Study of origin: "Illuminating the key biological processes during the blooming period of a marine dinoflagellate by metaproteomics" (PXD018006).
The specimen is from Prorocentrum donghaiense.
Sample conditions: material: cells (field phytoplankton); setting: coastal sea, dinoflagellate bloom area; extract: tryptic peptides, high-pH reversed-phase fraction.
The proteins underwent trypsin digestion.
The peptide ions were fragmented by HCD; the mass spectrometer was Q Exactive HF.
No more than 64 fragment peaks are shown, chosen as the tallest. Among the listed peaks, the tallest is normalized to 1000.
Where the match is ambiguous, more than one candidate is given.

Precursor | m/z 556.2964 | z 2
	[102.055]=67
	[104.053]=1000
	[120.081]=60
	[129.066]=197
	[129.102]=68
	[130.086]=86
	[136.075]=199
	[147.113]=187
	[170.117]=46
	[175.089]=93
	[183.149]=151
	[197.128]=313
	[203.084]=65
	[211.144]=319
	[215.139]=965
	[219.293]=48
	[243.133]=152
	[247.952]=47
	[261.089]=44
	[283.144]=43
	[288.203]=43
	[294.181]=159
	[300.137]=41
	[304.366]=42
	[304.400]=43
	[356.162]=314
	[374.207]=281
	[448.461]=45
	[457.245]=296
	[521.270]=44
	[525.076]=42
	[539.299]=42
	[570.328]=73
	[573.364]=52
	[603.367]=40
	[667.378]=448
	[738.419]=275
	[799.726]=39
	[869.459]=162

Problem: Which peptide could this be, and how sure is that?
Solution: EIMAPLYFK
ID confidence: almost certain, 99%
Could also be: none in contention

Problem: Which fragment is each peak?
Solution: 147.113 (y1), 294.181 (y2), 457.245 (y3), 570.328 (y4), 667.378 (y5), 738.419 (y6), 869.459 (y7), 243.133 (b2), 129.102 (y1-H2O), 130.086 (y1-NH3), 356.162 (b3-H2O), 102.055 (a1), 215.139 (a2), 175.089 (internal MA-CO), 183.149 (internal PL-CO), 203.084 (internal MA), 211.144 (internal PL), 300.137 (internal MAP), 374.207 (internal PLY), 104.053 (immonium M), 120.081 (immonium F), 136.075 (immonium Y)

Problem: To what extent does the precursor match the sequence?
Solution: Theoretical m/z 556.2965; mass error -0.1 ppm.